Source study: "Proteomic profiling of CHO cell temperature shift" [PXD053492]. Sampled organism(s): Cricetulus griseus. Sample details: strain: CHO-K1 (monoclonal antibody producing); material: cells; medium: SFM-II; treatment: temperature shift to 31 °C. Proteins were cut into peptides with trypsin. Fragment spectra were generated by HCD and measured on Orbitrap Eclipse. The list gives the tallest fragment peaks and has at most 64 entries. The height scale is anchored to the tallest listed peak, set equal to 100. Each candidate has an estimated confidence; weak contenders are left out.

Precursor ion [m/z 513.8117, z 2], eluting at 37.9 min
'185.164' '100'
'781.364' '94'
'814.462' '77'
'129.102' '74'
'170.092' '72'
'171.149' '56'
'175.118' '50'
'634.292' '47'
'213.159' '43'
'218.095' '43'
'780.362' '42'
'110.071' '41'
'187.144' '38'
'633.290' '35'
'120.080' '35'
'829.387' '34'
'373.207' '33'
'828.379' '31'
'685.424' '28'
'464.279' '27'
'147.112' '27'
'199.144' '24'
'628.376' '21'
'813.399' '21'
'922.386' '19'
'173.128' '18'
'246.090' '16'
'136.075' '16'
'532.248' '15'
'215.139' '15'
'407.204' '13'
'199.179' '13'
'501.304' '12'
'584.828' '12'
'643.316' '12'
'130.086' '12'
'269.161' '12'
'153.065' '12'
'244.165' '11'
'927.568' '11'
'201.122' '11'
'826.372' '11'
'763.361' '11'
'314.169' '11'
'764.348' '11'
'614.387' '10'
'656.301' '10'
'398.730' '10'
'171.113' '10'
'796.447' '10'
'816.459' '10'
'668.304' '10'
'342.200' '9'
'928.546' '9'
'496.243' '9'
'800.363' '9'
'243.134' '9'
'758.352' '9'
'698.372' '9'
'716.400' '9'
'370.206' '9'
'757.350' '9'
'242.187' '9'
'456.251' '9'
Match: VLEALKPEK
Confidence in the match: confident
Molecular formula: C47H83N11O14
Calculated monoisotopic mass: 1025.6121 Da
Matched intensity: 31%
Bonds covered: 7 of 8
From protein: Monofunctional C1-tetrahydrofolate synthase, mitochondrial (Mthfd1l, G3GU10)
Protein positions: 166-174
Species: Cricetulus griseus
Observed mass: 1025.609 Da
Order not shown by the fragments: P7-E8
Peak identities: 129.102 [y1-H2O], 130.086 [y1-NH3], 147.112 [y1], 185.164 [a2], 213.159 [b2], 314.169 [int(LEA)], 342.200 [b3], 373.207 [y3], 398.730 [y7-H2O^2], 464.279 [y8^2], 501.304 [y4], 614.387 [y5], 685.424 [y6], 796.447 [y7-H2O], 814.462 [y7]